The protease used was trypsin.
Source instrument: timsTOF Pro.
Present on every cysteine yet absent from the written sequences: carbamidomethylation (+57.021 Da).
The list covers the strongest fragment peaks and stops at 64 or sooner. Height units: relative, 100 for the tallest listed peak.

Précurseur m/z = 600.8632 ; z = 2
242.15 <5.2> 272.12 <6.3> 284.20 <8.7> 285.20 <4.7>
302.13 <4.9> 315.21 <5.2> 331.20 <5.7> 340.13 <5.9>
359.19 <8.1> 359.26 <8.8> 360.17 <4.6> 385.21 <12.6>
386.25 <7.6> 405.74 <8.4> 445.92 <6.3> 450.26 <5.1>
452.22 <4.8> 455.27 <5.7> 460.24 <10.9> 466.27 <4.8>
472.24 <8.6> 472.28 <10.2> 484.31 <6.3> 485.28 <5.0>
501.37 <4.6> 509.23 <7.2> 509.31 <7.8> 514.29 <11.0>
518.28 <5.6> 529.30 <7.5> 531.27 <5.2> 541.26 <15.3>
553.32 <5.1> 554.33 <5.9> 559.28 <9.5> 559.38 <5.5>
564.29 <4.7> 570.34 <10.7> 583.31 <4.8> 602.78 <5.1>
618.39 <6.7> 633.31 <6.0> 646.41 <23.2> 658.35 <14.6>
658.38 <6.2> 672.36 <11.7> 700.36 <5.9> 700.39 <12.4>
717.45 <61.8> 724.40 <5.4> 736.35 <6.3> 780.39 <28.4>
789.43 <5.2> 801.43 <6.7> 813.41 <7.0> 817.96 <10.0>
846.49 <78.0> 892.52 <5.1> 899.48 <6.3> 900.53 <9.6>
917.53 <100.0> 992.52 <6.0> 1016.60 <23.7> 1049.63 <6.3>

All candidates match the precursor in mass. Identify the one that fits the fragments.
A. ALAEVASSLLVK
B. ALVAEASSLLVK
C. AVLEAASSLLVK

B

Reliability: 0.99
Peak annotations: 272.12 is internal AEA; 284.20 is b3; 359.19 is internal ASSL; 359.26 is y3; 450.26 is y9-H2O++; 466.27 is b5-H2O; 559.38 is y5; 646.41 is y6; 717.45 is y7; 846.49 is y8; 917.53 is y9; 1016.60 is y10